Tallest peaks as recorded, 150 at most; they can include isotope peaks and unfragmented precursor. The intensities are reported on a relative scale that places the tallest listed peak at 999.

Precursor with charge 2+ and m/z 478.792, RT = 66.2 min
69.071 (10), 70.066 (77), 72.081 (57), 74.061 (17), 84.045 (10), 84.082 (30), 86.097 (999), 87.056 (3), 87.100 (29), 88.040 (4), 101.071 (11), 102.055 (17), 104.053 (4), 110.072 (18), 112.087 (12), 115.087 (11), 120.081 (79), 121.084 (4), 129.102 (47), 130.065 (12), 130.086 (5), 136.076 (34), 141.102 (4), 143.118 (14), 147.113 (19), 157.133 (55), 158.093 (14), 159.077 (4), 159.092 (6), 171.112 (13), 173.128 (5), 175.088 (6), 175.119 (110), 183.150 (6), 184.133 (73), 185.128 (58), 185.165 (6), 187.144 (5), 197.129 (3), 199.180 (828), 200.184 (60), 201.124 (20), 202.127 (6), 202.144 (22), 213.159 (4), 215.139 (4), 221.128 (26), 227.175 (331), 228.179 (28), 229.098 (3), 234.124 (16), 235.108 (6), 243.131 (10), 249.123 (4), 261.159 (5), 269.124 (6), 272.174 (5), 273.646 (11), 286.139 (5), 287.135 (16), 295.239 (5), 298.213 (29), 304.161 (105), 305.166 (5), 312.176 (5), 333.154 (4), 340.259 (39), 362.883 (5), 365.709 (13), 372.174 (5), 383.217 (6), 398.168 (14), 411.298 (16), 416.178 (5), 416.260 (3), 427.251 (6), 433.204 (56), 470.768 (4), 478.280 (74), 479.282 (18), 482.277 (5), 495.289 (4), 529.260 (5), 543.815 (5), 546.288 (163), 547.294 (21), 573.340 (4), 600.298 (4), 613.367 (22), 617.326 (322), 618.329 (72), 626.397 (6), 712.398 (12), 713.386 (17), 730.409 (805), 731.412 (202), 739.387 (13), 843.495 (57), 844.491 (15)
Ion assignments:
175.119: y1 +R
304.161: y2 +E
433.204: y3 +E
546.288: y4 +L
273.646: y4++
617.326: y5 +A
730.409: y6 +L
365.709: y6++
843.495: y7 +I
227.175: b2 +LI
340.259: b3 +L
411.298: b4 +A
158.093: y1-NH3
287.135: y2-NH3
416.178: y3-NH3
529.260: y4-NH3
600.298: y5-NH3
712.398: y6-H2O
713.386: y6-NH3
199.180: a2
157.133: int LA-CO
185.128: int LA
298.213: int ILA
372.174: int LEE
84.045: Imm-E-H2O
86.097: Imm-L/I
102.055: Imm-E
112.087: Imm-R-NH3
87.100: Imm-L/I 13C
200.184: a2 13C
228.179: b2 13C
305.166: y2 13C
547.294: y4 13C
618.329: y5 13C
731.412: y6 13C
844.491: y7 13C
Peptide candidates: {"LILALEER": "very high, 99%"}
PTMs: none | Monoisotopic mass: 955.5702 Da | Neutral mass: 955.569 Da | Order not fixed by the main ion series: none

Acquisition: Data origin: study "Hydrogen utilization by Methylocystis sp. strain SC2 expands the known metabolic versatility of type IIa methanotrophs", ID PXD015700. The sample analysed here came from Methylocystis hydrogenophila. Recorded for this sample: strain: SC2; material: cells. Cleavage enzyme: trypsin. Measured on Q Exactive.